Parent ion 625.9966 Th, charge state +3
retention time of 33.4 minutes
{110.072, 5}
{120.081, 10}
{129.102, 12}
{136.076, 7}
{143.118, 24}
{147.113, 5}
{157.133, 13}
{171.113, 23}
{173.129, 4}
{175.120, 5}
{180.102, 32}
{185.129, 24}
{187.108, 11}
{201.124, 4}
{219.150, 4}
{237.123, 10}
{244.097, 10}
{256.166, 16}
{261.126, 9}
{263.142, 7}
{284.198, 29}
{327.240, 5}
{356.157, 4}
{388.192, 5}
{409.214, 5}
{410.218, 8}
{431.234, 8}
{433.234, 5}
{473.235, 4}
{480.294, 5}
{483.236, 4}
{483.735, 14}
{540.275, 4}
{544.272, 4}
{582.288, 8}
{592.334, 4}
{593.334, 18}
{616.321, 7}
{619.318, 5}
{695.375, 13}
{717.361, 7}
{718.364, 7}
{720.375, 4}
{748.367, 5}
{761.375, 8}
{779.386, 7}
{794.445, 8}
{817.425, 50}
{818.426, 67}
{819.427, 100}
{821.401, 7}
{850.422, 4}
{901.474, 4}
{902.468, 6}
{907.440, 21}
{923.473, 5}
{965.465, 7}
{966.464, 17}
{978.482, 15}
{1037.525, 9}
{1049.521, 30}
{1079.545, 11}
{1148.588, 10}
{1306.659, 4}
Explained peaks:
mz,ion
110.072,H immonium
120.081,F immonium
129.102,y1-H2O+
136.076,Y immonium
147.113,y1+
157.133,a2+
185.129,b2+
256.166,b3+
616.321,y6+
761.375,y17++
779.386,y7+
850.422,y8+
907.440,y9+
978.482,y10+
1049.521,y11+
1148.588,y12+
1306.659,y14+
Best match: LAAVSGASAVAAGAYGAHGFK
Confidence in the match: confident
Not ruled out: none close
Precursor error: +2.2 ppm; Cleavages seen: 12 of 20; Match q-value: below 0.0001; Protein: Putative transmembrane protein 256 (SMAX5B_012920, A0A2U9BA57); Location: 10-30; Organism: Scophthalmus maximus; Precursor neutral mass: 1874.968 Da; Order taken from the database: L1-A2, S5-A7, S8-A9, G16-F20

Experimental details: Organism: Scophthalmus maximus. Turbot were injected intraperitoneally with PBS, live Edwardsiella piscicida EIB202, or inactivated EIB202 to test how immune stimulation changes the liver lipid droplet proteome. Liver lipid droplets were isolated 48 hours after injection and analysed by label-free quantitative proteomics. Recorded for this sample: material: liver lipid droplets; time: 48 hours post-injection; treatment: PBS injection (control). Digestion: trypsin. Which instrument and fragmentation? Q Exactive HF and HCD.